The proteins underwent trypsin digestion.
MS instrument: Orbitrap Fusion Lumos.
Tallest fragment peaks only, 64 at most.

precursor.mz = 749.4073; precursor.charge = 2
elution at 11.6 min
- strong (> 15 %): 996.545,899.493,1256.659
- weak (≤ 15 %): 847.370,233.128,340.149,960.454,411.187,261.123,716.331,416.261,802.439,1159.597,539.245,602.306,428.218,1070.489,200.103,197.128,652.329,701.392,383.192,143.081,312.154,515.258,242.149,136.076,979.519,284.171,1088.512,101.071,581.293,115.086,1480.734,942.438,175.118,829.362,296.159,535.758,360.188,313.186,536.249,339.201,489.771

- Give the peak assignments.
  y9 (996.55), y8 (899.49), y11 (1256.66), int(PY-28) (233.13), int(PY) (261.12), y3 (416.26), y7 (802.44), y10 (1159.60), int(VP) (197.13), y6 (701.39), b2 (143.08), b3 (242.15), immonium Y (136.08), y9-17 (979.52), immonium Q (101.07), int(PPTVAD) (581.29), a2 (115.09), y1 (175.12), int(PPT) (296.16), int(VPY) (360.19), b4 (339.20), y9-18(2+) (489.77)

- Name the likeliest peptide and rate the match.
  #1 AAVPYPPTVADLQR - 99%

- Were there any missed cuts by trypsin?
  No.

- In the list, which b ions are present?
  b2, b3 and b4.